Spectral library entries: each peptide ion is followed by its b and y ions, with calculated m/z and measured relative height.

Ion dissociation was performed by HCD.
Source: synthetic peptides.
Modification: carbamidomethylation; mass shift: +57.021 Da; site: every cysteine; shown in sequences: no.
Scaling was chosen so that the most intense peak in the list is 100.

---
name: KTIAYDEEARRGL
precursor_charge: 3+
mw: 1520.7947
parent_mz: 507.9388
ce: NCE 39
mz: [132.102, 189.123, 286.685, 345.224, 351.206, 414.271, 415.728, 473.241, 554.773, 572.363, 590.291, 646.833, 692.361, 697.357, 701.405, 830.448, 945.475, 1108.538, 1179.575]
ab: [1, 2, 22, 8, 14, 1, 74, 9, 22, 5, 100, 80, 1, 97, 3, 3, 3, 3, 5]
annotation: ["y1", "y2", "y5^2", "y3", "y6^2", "b4", "y7^2", "y8^2", "y9^2", "y5", "y10^2", "y11^2", "b6", "y12^2", "y6", "y7", "y8", "y9", "y10"]

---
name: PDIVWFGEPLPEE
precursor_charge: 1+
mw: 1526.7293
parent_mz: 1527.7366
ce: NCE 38
mz: [213.087, 277.103, 326.171, 374.156, 425.239, 487.240, 584.293, 611.319, 758.387, 815.409]
ab: [100, 6, 98, 65, 22, 3, 3, 7, 4, 2]
annotation: ["b2", "y2", "b3", "y3", "b4", "y4", "y5", "b5", "b6", "b7"]

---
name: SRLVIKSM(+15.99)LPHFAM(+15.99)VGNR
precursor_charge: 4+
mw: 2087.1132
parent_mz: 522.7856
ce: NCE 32
mz: [175.119, 244.140, 289.162, 332.166, 346.183, 357.224, 392.756, 405.700, 426.917, 445.252, 456.293, 474.229, 475.939, 499.618, 548.630, 569.377, 571.342, 579.298, 592.287, 639.871, 663.324, 696.332, 697.472, 760.379, 810.393, 947.452, 1044.504]
ab: [16, 3, 3, 3, 41, 7, 9, 9, 38, 38, 47, 15, 18, 21, 17, 65, 4, 13, 35, 100, 39, 31, 23, 12, 16, 4, 11]
annotation: ["y1", "b2", "y2", "y6^2", "y3", "b3", "b7^2", "y7^2", "b11^3", "y4", "b4", "y8^2", "b12^3", "b13^3", "b14^3", "b5", "b10^2", "y10^2", "y5", "b11^2", "y6", "y12^2", "b6", "y13^2", "y7", "y8", "y9"]

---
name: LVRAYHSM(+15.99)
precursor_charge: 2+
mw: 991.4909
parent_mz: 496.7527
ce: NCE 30
mz: [166.053, 213.160, 253.085, 369.261, 370.714, 390.144, 414.230, 440.211, 440.298, 553.208, 603.361, 624.245, 740.420, 780.346, 827.452, 879.414]
ab: [28, 3, 89, 11, 82, 13, 82, 4, 6, 3, 31, 3, 100, 9, 17, 3]
annotation: ["y1", "b2", "y2", "b3", "b6^2", "y3", "b7^2", "y7^2", "b4", "y4", "b5", "y5", "b6", "y6", "b7", "y7"]

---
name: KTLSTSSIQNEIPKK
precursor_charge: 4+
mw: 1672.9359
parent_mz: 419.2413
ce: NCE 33
mz: [147.113, 186.634, 230.150, 275.208, 323.862, 343.234, 364.719, 372.261, 428.748, 430.266, 485.290, 528.806, 531.314, 614.387, 618.346, 705.378, 728.430, 856.489]
ab: [20, 3, 5, 13, 1, 13, 3, 100, 11, 9, 3, 6, 7, 5, 2, 4, 14, 9]
annotation: ["y1", "y3^2", "b2", "y2", "y8^3", "b3", "y6^2", "y3", "y7^2", "b4", "y8^2", "y9^2", "b5", "y5", "b6", "b7", "y6", "y7"]

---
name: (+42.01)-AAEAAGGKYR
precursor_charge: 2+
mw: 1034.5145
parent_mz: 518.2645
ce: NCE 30
mz: [175.119, 185.092, 290.664, 314.135, 326.182, 338.182, 361.701, 385.172, 426.222, 456.209, 461.741, 466.277, 513.230, 523.299, 580.320, 651.357, 722.394, 851.437, 861.410, 922.474]
ab: [7, 44, 3, 85, 15, 8, 47, 66, 34, 12, 65, 3, 2, 18, 100, 100, 93, 27, 2, 8]
annotation: ["y1", "b2", "y5^2", "b3", "y6^2", "y2", "y7^2", "b4", "y8^2", "b5", "y9^2", "y3", "b6", "y4", "y5", "y6", "y7", "y8", "b9", "y9"]

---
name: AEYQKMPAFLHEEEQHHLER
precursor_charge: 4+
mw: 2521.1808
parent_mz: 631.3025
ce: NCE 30
mz: [175.119, 201.087, 277.656, 304.162, 346.185, 364.150, 410.215, 417.246, 448.541, 486.236, 492.209, 535.259, 539.257, 554.305, 558.938, 591.289, 603.779, 620.304, 634.969, 658.826, 672.308, 677.667, 691.363, 720.353, 723.348, 728.850, 740.349, 751.344, 774.708, 802.384, 819.422, 837.903, 886.429, 916.420, 919.434, 948.465, 951.949, 984.949, 1015.997, 1066.503, 1077.507, 1179.587, 1206.550]
ab: [18, 39, 29, 11, 13, 13, 5, 26, 50, 11, 11, 13, 13, 42, 5, 47, 37, 3, 37, 3, 100, 21, 16, 3, 5, 32, 3, 21, 13, 26, 5, 16, 87, 11, 11, 5, 21, 8, 16, 13, 11, 8, 11]
annotation: ["y1", "b2", "y4^2", "y2", "y5^2", "b3", "y6^2", "y3", "y10^3", "y11^3", "b4", "y12^3", "y8^2", "y4", "y13^3", "y14^3", "y9^2", "b5", "y15^3", "b11^2", "y10^2", "y16^3", "y5", "y17^3", "b12^2", "y11^2", "b18^3", "b6", "y18^3", "y12^2", "y6", "y13^2", "y14^2", "b15^2", "b8", "y7", "y15^2", "b16^2", "y16^2", "b9", "y8", "b10", "y9"]

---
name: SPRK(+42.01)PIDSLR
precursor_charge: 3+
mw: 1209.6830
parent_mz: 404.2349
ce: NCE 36
mz: [175.119, 185.092, 256.153, 288.203, 304.679, 341.193, 375.235, 490.262, 511.299, 513.806, 562.333, 603.346, 700.399, 836.462, 870.504]
ab: [42, 3, 47, 6, 11, 33, 73, 100, 65, 5, 11, 16, 13, 1, 2]
annotation: ["y1", "b2", "b4^2", "y2", "b5^2", "b3", "y3", "y4", "b4", "y8^2", "y9^2", "y5", "y6", "b7", "y7"]

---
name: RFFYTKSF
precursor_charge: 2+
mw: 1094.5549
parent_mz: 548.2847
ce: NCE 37
mz: [166.086, 253.118, 304.177, 358.182, 381.213, 422.229, 451.245, 465.745, 482.261, 614.309, 645.324, 715.356, 843.451, 930.483]
ab: [94, 63, 12, 2, 11, 2, 54, 56, 2, 82, 1, 100, 89, 2]
annotation: ["y1", "y2", "b2", "b5^2", "y3", "b6^2", "b3", "b7^2", "y4", "b4", "y5", "b5", "b6", "b7"]

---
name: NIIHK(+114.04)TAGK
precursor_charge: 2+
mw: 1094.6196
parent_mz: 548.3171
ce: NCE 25
mz: [147.113, 204.134, 228.134, 275.171, 341.218, 376.219, 378.212, 434.754, 475.264, 478.277, 491.296, 618.357, 720.415, 755.416, 821.463, 868.500, 892.500, 949.521]
ab: [9, 18, 72, 10, 23, 13, 15, 93, 4, 18, 28, 43, 12, 99, 8, 100, 17, 10]
annotation: ["y1", "y2", "b2", "y3", "b3", "y4", "y6^2", "y7^2", "b8^2", "b4", "y8^2", "y5", "b5", "y6", "b6", "y7", "b7", "b8"]

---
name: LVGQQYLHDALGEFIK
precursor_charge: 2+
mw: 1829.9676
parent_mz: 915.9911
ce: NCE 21
mz: [147.113, 213.160, 260.197, 398.240, 407.265, 526.298, 536.308, 593.329, 689.362, 706.413, 712.862, 717.375, 777.451, 781.404, 786.396, 802.446, 809.915, 842.938, 859.449, 892.477, 939.505, 1029.536, 1054.532, 1125.569, 1142.620, 1238.653, 1305.684, 1424.717, 1433.742, 1571.785, 1618.822, 1684.869]
ab: [15, 7, 17, 8, 24, 17, 5, 27, 14, 13, 21, 6, 23, 8, 38, 17, 100, 11, 22, 30, 20, 52, 22, 13, 23, 16, 22, 15, 13, 11, 6, 8]
annotation: ["y1", "b2", "y2", "b4", "y3", "b5", "y4", "y5", "b6", "y6", "b13^2", "y12^2", "y7", "y13^2", "b14^2", "b7", "y14^2", "b15^2", "y15^2", "y8", "b8", "y9", "b9", "b10", "y10", "b11", "y11", "b13", "y12", "b14", "y14", "b15"]